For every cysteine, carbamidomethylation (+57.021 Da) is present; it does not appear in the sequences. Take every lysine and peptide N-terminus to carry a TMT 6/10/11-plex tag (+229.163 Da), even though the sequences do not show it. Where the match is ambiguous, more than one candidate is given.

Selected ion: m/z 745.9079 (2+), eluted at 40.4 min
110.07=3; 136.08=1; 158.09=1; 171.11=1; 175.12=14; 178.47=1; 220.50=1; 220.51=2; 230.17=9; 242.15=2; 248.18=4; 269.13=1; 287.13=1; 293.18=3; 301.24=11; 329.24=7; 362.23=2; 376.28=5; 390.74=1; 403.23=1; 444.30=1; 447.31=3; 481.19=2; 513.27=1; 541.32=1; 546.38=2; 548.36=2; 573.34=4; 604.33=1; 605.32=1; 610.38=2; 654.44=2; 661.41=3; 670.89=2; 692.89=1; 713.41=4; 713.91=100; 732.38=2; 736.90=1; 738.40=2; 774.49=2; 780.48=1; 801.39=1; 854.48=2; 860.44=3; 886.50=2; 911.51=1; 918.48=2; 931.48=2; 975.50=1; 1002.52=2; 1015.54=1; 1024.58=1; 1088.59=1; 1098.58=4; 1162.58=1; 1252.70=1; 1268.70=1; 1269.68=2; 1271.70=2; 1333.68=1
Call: VM[Oxidation]ELAEGLVER (prob. 0.99)
Formula: C61[13C]4H112N15[15N]O21S | Explained intensity: 70% | Backbone bonds with an ion: 7 of 10 | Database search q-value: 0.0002 | Source protein: Aspartate--tRNA(Asp/Asn) ligase (aspS, A0A6P1ZJT6) | Organism: Oceanidesulfovibrio marinus | Precursor neutral mass: 1489.801 Da | Order not fixed by the main ion series: L4-E6, V9-E10
Explained peaks: y1-17 = 158.09; y1 = 175.12; cleaved tag = 230.17; y2-17 = 287.13; a1 = 301.24; b1 = 329.24; y3 = 403.23; b3-64 = 541.32; y5 = 573.34; b3 = 605.32; parent-64^2 = 713.91; parent-18^2 = 736.90; b6-64 = 854.48; y8 = 886.50; b7-64 = 911.51; b6 = 918.48; b7 = 975.50; y9 = 1015.54; b8-64 = 1024.58; b8 = 1088.59; y10-64 = 1098.58; y10 = 1162.58; b10-64 = 1252.70

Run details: Biological source: Oceanidesulfovibrio marinus. The sample: run type: fraction series; strain: CS1; material: cells. The proteins underwent trypsin digestion. Acquisition details: instrument Q Exactive Plus, fragmentation HCD.